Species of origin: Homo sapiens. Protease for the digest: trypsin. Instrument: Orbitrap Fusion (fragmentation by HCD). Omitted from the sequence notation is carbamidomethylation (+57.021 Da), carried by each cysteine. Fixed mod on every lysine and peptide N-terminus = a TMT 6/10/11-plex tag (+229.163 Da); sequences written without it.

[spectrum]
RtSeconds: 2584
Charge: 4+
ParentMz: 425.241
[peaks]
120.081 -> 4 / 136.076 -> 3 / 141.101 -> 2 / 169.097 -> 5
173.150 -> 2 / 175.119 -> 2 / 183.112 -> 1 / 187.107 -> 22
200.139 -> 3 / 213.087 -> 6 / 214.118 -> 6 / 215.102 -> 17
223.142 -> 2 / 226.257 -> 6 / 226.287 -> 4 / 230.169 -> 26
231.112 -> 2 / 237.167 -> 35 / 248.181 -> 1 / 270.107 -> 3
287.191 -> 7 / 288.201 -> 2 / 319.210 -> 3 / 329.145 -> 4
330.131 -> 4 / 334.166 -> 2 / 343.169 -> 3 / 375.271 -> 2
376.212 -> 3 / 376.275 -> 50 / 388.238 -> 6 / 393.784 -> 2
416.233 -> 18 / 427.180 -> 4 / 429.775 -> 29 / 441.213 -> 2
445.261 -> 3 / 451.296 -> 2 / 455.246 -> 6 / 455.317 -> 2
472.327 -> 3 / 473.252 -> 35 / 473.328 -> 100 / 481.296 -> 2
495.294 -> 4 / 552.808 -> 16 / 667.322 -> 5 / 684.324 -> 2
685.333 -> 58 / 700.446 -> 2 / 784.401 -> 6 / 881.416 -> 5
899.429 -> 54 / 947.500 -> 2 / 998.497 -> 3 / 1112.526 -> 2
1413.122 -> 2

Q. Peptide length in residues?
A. Its length is 12 residues.

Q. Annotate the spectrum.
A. 376.275 y1; 473.328 y2; 237.167 y2²⁺; 287.191 b1; 416.233 b2; 473.252 b3; 685.333 b5; 784.401 b6; 899.429 b7; 998.497 b8; 455.317 y2-H2O; 455.246 b3-H2O; 667.322 b5-H2O; 881.416 b7-H2O; 388.238 a2; 445.261 a3; 187.107 internal DV-CO; 213.087 internal PD; 214.118 internal VN; 215.102 internal DV; 270.107 internal GPD; 329.145 internal DVN; 330.131 internal DVD; 427.180 internal PDVD; 230.169 whole tag

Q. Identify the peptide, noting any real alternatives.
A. GEGPDVDVNLPK - high, 99%

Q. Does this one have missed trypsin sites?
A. No, none.

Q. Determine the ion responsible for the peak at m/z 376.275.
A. m/z 376.275 is labelled y1, which refers to the last residue (K), charge 1+.

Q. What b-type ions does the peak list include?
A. b1, b2, b3, b5, b6, b7 and b8.

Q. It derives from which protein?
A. Neuroblast differentiation-associated protein AHNAK (AHNAK, Q09666), residues 2781 to 2792.